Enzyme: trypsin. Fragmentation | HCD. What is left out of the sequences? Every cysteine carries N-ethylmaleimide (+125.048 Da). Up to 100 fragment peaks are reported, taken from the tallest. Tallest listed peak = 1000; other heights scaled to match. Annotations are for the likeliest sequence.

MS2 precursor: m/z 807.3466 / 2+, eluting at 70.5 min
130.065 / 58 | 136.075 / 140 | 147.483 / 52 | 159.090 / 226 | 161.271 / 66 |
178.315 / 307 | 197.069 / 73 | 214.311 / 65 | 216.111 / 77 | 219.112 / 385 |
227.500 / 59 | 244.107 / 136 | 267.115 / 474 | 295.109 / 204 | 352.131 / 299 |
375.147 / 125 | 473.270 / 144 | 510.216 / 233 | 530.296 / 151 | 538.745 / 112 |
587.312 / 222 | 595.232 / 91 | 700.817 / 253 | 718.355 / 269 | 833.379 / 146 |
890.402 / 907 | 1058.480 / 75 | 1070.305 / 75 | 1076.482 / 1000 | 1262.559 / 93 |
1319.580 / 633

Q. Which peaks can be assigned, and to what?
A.
| m/z | ion |
|---|---|
| 473.270 | y4 |
| 530.296 | y5 |
| 587.312 | y6 |
| 718.355 | y7 |
| 833.379 | y8 |
| 890.402 | y9 |
| 1076.482 | y10 |
| 538.745 | y10++ |
| 1262.559 | y11 |
| 1319.580 | y12 |
| 295.109 | b2 |
| 352.131 | b3 |
| 1058.480 | y10-H2O |
| 267.115 | a2 |
| 216.111 | internal GW-CO |
| 244.107 | internal GW |
| 375.147 | internal MGW |
| 136.075 | Y immonium |
| 159.090 | W immonium |

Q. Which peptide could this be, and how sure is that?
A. YMGWWGDMGGPTQK (0.99)

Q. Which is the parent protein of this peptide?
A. Cytochrome b-c1 complex subunit 8 (Rt10032_c21g6447, A0A511KPZ1, Rhodotorula toruloides), residues 17 to 30; number of other genes with the same peptide: 1.

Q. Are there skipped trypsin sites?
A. No, none.